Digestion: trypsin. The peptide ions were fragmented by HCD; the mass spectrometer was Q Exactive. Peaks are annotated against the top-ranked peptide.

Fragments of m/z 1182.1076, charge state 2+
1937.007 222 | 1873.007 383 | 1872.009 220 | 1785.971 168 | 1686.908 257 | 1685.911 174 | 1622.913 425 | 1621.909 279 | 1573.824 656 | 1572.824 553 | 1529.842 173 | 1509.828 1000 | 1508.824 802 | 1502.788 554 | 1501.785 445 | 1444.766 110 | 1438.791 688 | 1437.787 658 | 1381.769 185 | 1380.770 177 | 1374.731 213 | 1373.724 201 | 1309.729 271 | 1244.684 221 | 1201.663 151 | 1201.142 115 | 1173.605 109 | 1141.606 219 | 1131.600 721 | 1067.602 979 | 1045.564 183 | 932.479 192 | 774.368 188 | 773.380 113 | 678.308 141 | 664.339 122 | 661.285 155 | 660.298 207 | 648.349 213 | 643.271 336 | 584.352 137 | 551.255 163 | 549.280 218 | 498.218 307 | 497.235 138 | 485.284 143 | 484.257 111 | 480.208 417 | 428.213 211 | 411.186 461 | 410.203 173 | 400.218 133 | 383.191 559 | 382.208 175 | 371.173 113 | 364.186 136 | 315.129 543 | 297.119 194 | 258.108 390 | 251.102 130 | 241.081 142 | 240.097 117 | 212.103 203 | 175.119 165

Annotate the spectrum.
mz,ion
175.119,y1
549.280,y4
648.349,y5
1131.600,y9
1244.684,y10
1373.724,y11
1444.766,y12
1501.785,y13
1572.824,y14
1685.911,y15
258.108,b2
315.129,b3
428.213,b4
678.308,b6
485.284,y4-CH4SO
584.352,y5-CH4SO
1067.602,y9-CH4SO
1309.729,y11-CH4SO
1380.770,y12-CH4SO
1437.787,y13-CH4SO
1508.824,y14-CH4SO
1621.909,y15-CH4SO
1872.009,y17-CH4SO
240.097,b2-H2O
241.081,b2-NH3
297.119,b3-H2O
410.203,b4-H2O
411.186,b4-NH3
497.235,b5-H2O
498.218,b5-NH3
660.298,b6-H2O
661.285,b6-NH3
773.380,b7-H2O
774.368,b7-NH3
400.218,a4
364.186,int(ISY)
371.173,int(LPC(cam))
484.257,int(LPC(cam)L)
1374.731,y11 isotope
1381.769,y12-CH4SO isotope
1438.791,y13-CH4SO isotope
1502.788,y13 isotope
1509.828,y14-CH4SO isotope
1573.824,y14 isotope
1622.913,y15-CH4SO isotope
1686.908,y15 isotope
1873.007,y17-CH4SO isotope

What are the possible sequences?
QEGISYIAGAELPC(cam)LIVNIM(ox)R
How sure: 99%
Close rivals: none